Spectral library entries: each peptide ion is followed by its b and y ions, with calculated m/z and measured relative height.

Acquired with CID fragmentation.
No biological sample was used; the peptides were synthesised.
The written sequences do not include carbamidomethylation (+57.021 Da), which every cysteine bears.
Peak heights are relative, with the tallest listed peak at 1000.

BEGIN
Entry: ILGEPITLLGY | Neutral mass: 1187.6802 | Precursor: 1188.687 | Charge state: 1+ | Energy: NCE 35
1075.603 <30> = y10
1007.614 <380> = b10
962.519 <120> = y9
950.592 <1000> = b9
905.498 <70> = y8
837.508 <760> = b8
776.455 <440> = y7
724.424 <300> = b7
679.403 <20> = y6
623.376 <130> = b6
566.318 <30> = y5
510.292 <80> = b5
413.239 <20> = b4
END

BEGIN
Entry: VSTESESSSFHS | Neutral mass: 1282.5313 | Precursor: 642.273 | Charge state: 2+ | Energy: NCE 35
1184.470 <107> = y11
1097.438 <428> = y10
996.391 <250> = y9
867.348 <1000> = y8
807.337 <71> = b8
780.316 <464> = y7
720.305 <107> = b7
651.273 <464> = y6
633.273 <857> = b6
592.739 <107> = y11++
589.752 <464> = b11++
564.241 <393> = y5
549.223 <857> = y10++
504.230 <71> = b5
498.699 <71> = y9++
477.209 <357> = y4
417.198 <107> = b4
390.177 <107> = y3
243.109 <71> = y2
END

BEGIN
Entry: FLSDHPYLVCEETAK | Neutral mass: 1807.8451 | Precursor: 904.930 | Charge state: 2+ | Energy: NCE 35
1662.747 <40> = b14
1591.710 <30> = b13
1548.700 <40> = y13
1490.662 <60> = b12
1461.668 <10> = y12
1361.620 <60> = b11
1346.641 <60> = y11
1232.577 <40> = b10
1209.582 <1000> = y10
1112.529 <100> = y9
1072.546 <160> = b9
973.478 <80> = b8
949.466 <90> = y8
860.394 <60> = b7
836.382 <130> = y7
831.396 <60> = y14++
796.359 <10> = b13++
774.854 <120> = y13++
737.313 <160> = y6
731.338 <40> = y12++
697.330 <20> = b6
681.313 <10> = b11++
673.824 <150> = y11++
605.295 <50> = y10++
600.278 <300> = b5
577.283 <20> = y5
487.243 <20> = b8++
463.219 <20> = b4
448.240 <30> = y4
430.701 <10> = b7++
319.198 <30> = y3
END

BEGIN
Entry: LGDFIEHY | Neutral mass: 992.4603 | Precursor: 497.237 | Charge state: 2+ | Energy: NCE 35
880.384 <730> = y7
823.362 <1000> = y6
812.394 <160> = b7
708.335 <600> = y5
675.335 <90> = b6
561.267 <800> = y4
546.292 <380> = b5
448.183 <700> = y3
440.695 <40> = y7++
433.208 <420> = b4
412.185 <70> = y6++
406.701 <100> = b7++
354.671 <20> = y5++
319.140 <230> = y2
286.140 <450> = b3
182.081 <90> = y1
171.113 <210> = b2
END

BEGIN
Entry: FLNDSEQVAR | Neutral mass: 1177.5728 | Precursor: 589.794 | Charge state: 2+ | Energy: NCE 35
1031.512 <20> = y9
1004.468 <60> = b9
933.431 <60> = b8
918.428 <1000> = y8
834.363 <30> = b7
804.385 <270> = y7
706.304 <30> = b6
689.358 <280> = y6
602.326 <150> = y5
577.262 <40> = b5
516.259 <70> = y9++
490.230 <120> = b4
473.283 <150> = y4
459.717 <80> = y8++
375.203 <70> = b3
345.224 <100> = y3
261.160 <220> = b2
246.156 <110> = y2
175.119 <30> = y1
END